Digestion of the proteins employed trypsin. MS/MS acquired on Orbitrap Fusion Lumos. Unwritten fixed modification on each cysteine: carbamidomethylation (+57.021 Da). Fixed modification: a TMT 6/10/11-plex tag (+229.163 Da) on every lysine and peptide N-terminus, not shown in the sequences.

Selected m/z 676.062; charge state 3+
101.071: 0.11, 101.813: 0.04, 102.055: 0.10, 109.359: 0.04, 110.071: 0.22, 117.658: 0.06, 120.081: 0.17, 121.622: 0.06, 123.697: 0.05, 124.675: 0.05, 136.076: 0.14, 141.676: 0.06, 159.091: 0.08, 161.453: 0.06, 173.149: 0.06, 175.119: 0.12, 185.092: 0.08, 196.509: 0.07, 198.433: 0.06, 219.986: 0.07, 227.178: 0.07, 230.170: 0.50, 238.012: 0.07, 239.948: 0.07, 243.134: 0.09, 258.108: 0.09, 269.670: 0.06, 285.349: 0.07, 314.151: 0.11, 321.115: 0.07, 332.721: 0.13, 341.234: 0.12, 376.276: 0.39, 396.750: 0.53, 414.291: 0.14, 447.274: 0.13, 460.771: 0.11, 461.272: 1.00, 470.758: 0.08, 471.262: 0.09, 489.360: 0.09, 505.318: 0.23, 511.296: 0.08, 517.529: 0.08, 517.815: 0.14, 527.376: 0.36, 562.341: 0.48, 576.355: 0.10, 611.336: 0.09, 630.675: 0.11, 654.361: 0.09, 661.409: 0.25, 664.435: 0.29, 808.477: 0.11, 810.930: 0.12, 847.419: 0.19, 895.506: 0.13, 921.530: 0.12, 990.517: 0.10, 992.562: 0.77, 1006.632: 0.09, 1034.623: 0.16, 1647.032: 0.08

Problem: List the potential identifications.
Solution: ALLHQELPSFVGEK, high

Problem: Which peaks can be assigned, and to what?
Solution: immonium Q (101.07); immonium E (102.06); immonium H (110.07); immonium F (120.08); PS internal (185.09); LL internal (227.18); whole tag (230.17); EL internal (243.13); QE internal (258.11); b4++ (332.72); y1+ (376.28); b5++ (396.75); b2+ (414.29); b6++ (461.27); y2+ (505.32); b7++ (517.82); b3+ (527.38); y3+ (562.34); y4+ (661.41); b4+ (664.44); y5+ (808.48); y6+ (895.51); b6+ (921.53); y7+ (992.56); a7+ (1006.63); b7+ (1034.62)